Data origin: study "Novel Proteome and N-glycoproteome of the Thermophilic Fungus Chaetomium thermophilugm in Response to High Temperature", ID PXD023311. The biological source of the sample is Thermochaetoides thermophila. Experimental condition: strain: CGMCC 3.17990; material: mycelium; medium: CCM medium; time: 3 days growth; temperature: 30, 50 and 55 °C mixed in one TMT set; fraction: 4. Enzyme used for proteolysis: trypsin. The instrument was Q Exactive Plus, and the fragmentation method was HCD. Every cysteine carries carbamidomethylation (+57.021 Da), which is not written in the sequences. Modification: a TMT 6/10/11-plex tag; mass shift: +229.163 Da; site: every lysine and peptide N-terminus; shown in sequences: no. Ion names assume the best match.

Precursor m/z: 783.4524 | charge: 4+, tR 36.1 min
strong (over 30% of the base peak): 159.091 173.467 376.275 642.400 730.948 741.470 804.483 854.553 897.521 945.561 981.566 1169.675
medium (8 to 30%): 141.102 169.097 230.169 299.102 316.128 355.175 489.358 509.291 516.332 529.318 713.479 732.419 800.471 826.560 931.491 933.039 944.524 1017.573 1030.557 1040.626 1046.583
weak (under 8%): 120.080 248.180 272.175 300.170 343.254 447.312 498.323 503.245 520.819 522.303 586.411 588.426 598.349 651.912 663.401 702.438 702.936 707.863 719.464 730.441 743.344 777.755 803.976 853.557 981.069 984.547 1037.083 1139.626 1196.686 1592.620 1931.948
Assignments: y1 = 376.275, y2 = 489.358, y3 = 588.426, y4 = 719.464, y6 = 945.561, y7^2 = 651.912, y8^2 = 702.438, y9^2 = 730.948, y10^2 = 804.483, y11^2 = 897.521, y12^2 = 933.039, y13^2 = 981.566, b1 = 343.254, b3 = 529.318, b4 = 642.400, b5 = 741.470, b6 = 854.553, b7 = 1040.626, b8 = 1169.675, y14-H2O^2 = 1037.083, a5 = 713.479, a6 = 826.560, int PA-CO = 141.102, int PA = 169.097, int LW-CO = 272.175, int LW = 300.170, int WE = 316.128, int PAW = 355.175, int GTK-H2O = 498.323, int GTK = 516.332, int FGTK = 663.401, Imm-F = 120.080, Imm-W = 159.091, tag ion = 230.169, y8^2 isotope = 702.936
Candidate: LADLVLWEPAWFGTKPEMVLK, high, 99%
Modifications: only the fixed ones | Molecular formula: C142[13C]12H239N28[15N]3O35S | Error: -3.3 ppm | Intensity explained: 76% | Bond coverage: 18 of 20 | Taxon: Chaetomium thermophilum | Precursor neutral mass: 3129.780 Da